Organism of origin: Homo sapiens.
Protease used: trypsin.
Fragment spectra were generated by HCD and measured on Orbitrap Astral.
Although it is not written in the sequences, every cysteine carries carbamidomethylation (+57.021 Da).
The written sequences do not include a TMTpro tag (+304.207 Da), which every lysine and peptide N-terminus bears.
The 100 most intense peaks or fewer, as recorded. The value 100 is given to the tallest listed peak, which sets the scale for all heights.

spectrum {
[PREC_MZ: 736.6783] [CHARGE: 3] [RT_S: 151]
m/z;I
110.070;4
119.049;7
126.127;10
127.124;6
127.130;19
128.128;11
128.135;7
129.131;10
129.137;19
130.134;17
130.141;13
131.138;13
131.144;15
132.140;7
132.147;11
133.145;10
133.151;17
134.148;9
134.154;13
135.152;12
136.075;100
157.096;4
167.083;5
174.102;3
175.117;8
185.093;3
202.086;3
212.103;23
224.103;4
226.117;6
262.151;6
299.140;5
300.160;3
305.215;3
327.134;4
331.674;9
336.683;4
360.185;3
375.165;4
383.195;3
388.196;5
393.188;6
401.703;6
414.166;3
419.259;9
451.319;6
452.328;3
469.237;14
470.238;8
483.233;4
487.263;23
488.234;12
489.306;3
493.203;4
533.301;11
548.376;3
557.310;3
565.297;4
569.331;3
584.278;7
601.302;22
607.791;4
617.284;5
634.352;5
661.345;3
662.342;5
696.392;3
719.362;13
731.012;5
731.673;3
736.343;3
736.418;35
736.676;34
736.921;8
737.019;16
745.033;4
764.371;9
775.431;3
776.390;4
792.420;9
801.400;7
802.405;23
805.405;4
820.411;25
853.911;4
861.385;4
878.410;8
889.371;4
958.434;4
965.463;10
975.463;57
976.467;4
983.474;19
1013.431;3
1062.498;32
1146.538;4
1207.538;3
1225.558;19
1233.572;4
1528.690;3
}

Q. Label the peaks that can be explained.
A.
175.117 y1 +R
262.151 y2 +S
487.263 y4 +PQ
601.302 y5 +N
764.371 y6 +Y
878.410 y7 +N
975.463 y8 +P
488.234 y8 2+
1062.498 y9 +S
1225.558 y10 +Y
419.259 b1 +N
533.301 b2 +N
662.342 b3 +E
719.362 b4 +G
820.411 b5 +T
983.474 b6 +Y
1146.538 b7 +Y
1233.572 b8 +S
584.278 y5-NH3
861.385 y7-NH3
958.434 y8-NH3
1207.538 y10-H2O
1528.690 y13-H2O
802.405 b5-H2O
965.463 b6-H2O
634.352 a3
792.420 a5
731.012 p-NH3 3+
736.676 p 3+
157.096 internal SP-CO
167.083 internal SP-H2O
185.093 internal SP
212.103 internal PN
226.117 internal PQ
299.140 internal YY-CO
327.134 internal YY
375.165 internal PNY
414.166 internal YYS
136.075 immonium Y
305.215 whole tag
126.127 tag reporter
127.124 tag reporter
127.130 tag reporter
128.128 tag reporter
128.135 tag reporter
129.131 tag reporter
129.137 tag reporter
130.134 tag reporter
130.141 tag reporter
131.138 tag reporter
131.144 tag reporter
132.140 tag reporter
132.147 tag reporter
133.145 tag reporter
133.151 tag reporter
134.148 tag reporter
134.154 tag reporter
135.152 tag reporter
976.467 y8 M+1

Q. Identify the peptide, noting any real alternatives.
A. NNEGTYYSPNYNPQSR, probability 0.99